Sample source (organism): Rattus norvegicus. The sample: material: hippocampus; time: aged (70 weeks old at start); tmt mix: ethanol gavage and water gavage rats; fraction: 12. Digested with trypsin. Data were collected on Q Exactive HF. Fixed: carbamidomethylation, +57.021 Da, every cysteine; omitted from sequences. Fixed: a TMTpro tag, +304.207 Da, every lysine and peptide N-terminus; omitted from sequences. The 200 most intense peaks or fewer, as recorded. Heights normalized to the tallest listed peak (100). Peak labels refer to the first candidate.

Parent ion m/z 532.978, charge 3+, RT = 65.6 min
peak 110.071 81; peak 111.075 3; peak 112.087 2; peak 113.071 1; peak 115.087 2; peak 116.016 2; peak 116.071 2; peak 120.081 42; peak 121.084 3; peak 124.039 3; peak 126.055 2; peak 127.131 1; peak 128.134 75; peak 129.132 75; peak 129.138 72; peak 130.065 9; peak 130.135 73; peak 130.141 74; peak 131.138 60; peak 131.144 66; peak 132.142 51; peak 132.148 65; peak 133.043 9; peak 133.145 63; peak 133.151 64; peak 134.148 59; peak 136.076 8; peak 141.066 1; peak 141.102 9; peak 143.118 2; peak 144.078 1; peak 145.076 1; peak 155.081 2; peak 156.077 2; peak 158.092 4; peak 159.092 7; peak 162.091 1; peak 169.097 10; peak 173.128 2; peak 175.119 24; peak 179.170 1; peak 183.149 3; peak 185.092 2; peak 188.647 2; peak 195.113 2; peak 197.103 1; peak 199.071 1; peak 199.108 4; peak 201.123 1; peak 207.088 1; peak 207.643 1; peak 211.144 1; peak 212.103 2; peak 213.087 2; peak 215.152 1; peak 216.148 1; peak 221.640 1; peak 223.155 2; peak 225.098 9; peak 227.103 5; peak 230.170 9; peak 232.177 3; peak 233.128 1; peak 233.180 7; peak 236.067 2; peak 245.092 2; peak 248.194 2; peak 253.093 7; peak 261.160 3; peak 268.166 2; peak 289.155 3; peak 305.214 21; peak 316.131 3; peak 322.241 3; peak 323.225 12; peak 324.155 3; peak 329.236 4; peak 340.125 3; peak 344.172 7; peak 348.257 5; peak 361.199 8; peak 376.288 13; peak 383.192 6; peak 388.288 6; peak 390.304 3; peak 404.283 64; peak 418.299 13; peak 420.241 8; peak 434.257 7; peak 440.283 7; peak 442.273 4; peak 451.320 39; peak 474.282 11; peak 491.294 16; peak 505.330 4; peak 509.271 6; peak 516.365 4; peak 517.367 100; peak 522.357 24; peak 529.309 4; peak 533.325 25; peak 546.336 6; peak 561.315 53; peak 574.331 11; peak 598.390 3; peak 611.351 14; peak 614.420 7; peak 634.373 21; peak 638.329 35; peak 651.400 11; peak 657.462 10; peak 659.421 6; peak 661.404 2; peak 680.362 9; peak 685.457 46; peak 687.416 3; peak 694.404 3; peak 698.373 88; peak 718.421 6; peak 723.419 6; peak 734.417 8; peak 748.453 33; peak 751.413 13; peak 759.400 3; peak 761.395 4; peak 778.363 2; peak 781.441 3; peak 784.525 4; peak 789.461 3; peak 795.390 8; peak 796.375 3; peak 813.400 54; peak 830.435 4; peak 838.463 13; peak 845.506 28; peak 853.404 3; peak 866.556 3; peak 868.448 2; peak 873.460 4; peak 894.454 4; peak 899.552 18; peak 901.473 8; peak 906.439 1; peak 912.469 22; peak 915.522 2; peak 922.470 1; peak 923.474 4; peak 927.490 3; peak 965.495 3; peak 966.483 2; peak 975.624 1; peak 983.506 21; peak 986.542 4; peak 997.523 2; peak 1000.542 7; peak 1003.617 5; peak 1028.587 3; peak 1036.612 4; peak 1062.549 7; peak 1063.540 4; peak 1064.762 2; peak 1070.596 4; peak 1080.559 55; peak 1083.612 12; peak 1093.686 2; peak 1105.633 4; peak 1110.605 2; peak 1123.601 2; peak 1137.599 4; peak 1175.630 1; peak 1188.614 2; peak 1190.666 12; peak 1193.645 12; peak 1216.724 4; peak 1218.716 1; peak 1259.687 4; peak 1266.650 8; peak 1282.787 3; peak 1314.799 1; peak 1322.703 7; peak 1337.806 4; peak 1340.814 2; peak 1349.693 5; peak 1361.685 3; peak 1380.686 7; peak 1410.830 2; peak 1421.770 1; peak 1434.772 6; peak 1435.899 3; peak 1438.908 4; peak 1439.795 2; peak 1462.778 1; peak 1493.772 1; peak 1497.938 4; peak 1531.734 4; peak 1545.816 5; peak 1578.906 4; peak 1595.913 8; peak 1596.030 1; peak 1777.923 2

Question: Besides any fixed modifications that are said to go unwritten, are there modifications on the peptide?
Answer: No.

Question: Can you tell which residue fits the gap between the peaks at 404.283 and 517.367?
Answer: The spacing comes out at 113.084. That corresponds to leucine or isoleucine (L/I), residue mass 113.084.

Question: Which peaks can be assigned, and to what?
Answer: Imm-H (110.071), Imm-H isotope (111.075), Imm-R-NH3 (112.087), reporter (127.131), reporter (128.134), reporter (129.132), reporter (129.138), reporter (130.135), reporter (130.141), reporter (131.138), reporter (131.144), reporter (132.142), reporter (132.148), reporter (133.145), reporter (133.151), reporter (134.148), internal PA-CO (141.102), y1-NH3 (158.092), Imm-W (159.092), internal PA (169.097), internal SI-CO (173.128), y1 (175.119), internal LP-CO (183.149), internal HS-CO (197.103), internal SI (201.123), internal HS-H2O (207.088), internal LP (211.144), internal HS (225.098), internal DH (253.093), internal PAV (268.166), cleaved tag (305.214), internal DHS (340.125), y2-NH3 (344.172), y2 (361.199), a1 (376.288), internal PAVD (383.192), b1 (404.283), y3 (474.282), b2 (517.367), y4 (561.315), b3 (614.420), a4 (657.462), y5-H2O (680.362), b4 (685.457), y5 (698.373), b5 (784.525), y6-H2O (795.390), y6-NH3 (796.375), y6 (813.400), y7-H2O (894.454), b6 (899.552), y7 (912.469), y8-H2O (965.495), y8-NH3 (966.483), y8 (983.506), b7 (1036.612), y9-H2O (1062.549), y9 (1080.559), b8-H2O (1105.633), y10-H2O (1175.630), y10 (1193.645), b9-H2O (1218.716)

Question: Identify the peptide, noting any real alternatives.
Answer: VLPAVDHSIWR (99%)

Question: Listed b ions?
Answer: b1, b2, b3, b4, b5, b6 and b7.